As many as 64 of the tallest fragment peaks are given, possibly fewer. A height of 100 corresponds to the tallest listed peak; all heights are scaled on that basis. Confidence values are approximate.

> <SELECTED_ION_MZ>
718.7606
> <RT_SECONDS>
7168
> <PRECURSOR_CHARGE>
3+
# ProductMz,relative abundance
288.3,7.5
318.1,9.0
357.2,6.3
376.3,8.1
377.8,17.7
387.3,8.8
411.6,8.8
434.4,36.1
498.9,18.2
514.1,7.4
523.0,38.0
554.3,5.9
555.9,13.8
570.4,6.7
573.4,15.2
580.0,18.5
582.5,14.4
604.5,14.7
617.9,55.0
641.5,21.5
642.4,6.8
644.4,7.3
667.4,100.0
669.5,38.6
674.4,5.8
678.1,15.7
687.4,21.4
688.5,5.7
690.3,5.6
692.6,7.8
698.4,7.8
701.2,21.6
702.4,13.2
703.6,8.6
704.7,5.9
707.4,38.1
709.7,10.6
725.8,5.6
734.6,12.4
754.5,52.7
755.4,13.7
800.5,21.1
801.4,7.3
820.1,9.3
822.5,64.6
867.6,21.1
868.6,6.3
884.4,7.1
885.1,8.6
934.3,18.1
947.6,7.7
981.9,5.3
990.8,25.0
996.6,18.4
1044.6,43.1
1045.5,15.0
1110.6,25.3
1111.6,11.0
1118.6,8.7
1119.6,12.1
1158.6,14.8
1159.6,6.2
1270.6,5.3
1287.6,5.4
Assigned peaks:
m/z 288.3: y2
m/z 377.8: b5 2+
m/z 387.3: y3
m/z 434.4: b6 2+
m/z 498.9: b7 2+
m/z 523.0: y9 2+
m/z 555.9: b8 2+
m/z 570.4: b3
m/z 573.4: y5
m/z 580.0: y10 2+
m/z 604.5: b9 2+
m/z 641.5: b4
m/z 642.4: b4 M+1
m/z 644.4: y11 2+
m/z 678.1: b10 2+
m/z 687.4: y6
m/z 688.5: y6 M+1
m/z 701.2: y12 2+
m/z 734.6: b11 2+
m/z 754.5: b5
m/z 755.4: b5 M+1
m/z 800.5: y7
m/z 801.4: y7 M+1
m/z 820.1: b13 2+
m/z 867.6: b6
m/z 868.6: b6 M+1
m/z 934.3: b15 2+
m/z 947.6: y8
m/z 990.8: b16 2+
m/z 996.6: b7
m/z 1044.6: y9
m/z 1045.5: y9 M+1
m/z 1110.6: b8
m/z 1111.6: b8 M+1
m/z 1158.6: y10
m/z 1159.6: y10 M+1
m/z 1270.6: y11-NH3
m/z 1287.6: y11
Suggested sequence: (tmt)-LVQAIIENPFLNGEVIR
Confidence in the match: confident
Molecular formula: C96[13C]4H165N24[15N]O27
Theoretical neutral mass: 2153.2411 Da
Precursor mass error: +8.7 ppm
Intensity explained: 58%
Bonds covered: 14 of 16
From protein: 3-hydroxyacyl-CoA dehydrogenase type-2 (HSD17B10, Q99714)
Residues: 236-252
Species: Homo sapiens
Cleavage: one end was not made by the enzyme
Order not shown by the fragments: L1-Q3

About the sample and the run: This one is from Homo sapiens. Sample conditions: material: formalin-fixed paraffin-embedded tumour tissue; clinical group: soft tissue sarcoma; mixed: 10 sarcoma patient samples plus pooled reference; fraction: high-pH fraction 04. Peptides were produced with trypsin as the protease. Instrument = Orbitrap Fusion Lumos; fragmentation = CID. Fragment tolerance: 0.5 m/z.